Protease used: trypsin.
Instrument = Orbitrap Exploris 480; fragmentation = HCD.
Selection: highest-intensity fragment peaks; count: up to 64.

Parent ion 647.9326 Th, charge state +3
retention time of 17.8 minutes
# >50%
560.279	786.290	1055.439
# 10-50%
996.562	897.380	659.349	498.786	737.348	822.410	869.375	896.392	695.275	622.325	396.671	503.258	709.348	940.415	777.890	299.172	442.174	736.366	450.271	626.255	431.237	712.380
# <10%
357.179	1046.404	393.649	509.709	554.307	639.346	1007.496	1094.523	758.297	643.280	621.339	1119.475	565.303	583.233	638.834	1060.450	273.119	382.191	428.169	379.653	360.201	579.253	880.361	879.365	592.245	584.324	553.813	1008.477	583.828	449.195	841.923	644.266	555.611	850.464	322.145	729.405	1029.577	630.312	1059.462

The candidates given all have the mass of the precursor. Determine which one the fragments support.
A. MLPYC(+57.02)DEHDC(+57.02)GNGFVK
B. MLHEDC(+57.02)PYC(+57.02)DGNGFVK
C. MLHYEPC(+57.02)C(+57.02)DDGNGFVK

B, which is MLHEDC(+57.02)PYC(+57.02)DGNGFVK.

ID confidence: 99%
Ions assigned:
- 450.27: y4
- 621.34: y6
- 736.37: y7
- 896.39: y8
- 1059.46: y9
- 382.19: b3
- 626.26: b5
- 786.29: b6
- 393.65: b6++
- 442.17: b7++
- 1046.40: b8
- 879.37: y8-NH3
- 897.38: y15-NH3++
- 758.30: a6
- 880.36: y8-NH3 13C